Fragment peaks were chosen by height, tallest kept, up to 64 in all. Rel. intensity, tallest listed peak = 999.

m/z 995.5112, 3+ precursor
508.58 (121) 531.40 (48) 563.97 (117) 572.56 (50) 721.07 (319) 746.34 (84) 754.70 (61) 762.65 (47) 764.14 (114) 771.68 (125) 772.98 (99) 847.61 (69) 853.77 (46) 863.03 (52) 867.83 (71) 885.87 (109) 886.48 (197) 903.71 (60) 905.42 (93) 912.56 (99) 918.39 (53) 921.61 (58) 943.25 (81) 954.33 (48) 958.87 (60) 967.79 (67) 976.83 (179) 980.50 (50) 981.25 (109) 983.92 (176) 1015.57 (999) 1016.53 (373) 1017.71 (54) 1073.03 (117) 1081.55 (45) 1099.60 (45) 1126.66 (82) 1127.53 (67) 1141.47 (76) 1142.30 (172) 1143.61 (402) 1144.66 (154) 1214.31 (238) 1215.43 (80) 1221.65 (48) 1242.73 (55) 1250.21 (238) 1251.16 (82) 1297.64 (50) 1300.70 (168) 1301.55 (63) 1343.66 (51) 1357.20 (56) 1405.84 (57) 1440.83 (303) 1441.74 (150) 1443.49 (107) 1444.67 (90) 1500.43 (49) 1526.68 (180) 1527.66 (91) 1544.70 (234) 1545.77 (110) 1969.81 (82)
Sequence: TGLLTGC[+57.0215]HSATDTQTPTVQPATSKVSAVR [0.99]
Formula: C124H210N38O45S; Stretches of unproven order: T1-L3, S9-T11, T13-Q14, S23-K24, V25-V28
Interpreted peaks: y10²⁺ or y15-H2O³⁺ 508.58; y5 531.40; y11²⁺ 572.56; y14²⁺ 721.07; y7 746.34; y15-H2O²⁺ 762.65; y15²⁺ 771.68; b15²⁺ 772.98; y8 847.61; b17-H2O²⁺ 863.03; y17²⁺ 886.48; y26³⁺ 905.42; b18-H2O²⁺ 912.56; y9 918.39; b18²⁺ 921.61; y18²⁺ or y27³⁺ 943.25; b10-H2O 980.50; y10 1015.57; y10 iso1 1016.53; y21²⁺ 1073.03; b11-H2O 1081.55; b11 1099.60; y11-NH3 1126.66; y11-NH3 iso1 1127.53; y22²⁺ 1141.47; y11 1143.61; y11 iso1 1144.66; y23²⁺ 1221.65; y12 1242.73; y24²⁺ 1250.21; b13-H2O 1297.64; y25²⁺ 1300.70; y13 1343.66; y26²⁺ 1357.20; b28²⁺ 1405.84; y14 1440.83; y14 iso1 1441.74; b14 1443.49; b14 iso1 1444.67; b15-H2O 1526.68; b15-H2O iso1 1527.66; b15 1544.70; b15 iso1 1545.77; b19 1969.81

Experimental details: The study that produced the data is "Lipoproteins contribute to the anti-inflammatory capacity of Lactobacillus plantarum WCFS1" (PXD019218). Sample from Lactiplantibacillus plantarum WCFS1. Sample conditions: strain: WCFS1; material: culture supernatant proteins; medium: chemically defined medium; extract: TCA precipitation, SDS-PAGE gel slices; genotype: lgt deletion mutant; fraction: gel slice 5. For digestion, trypsin was used. Acquisition: CID on LTQ Orbitrap. Fragment masses are of low resolution, good to about 0.5 m/z.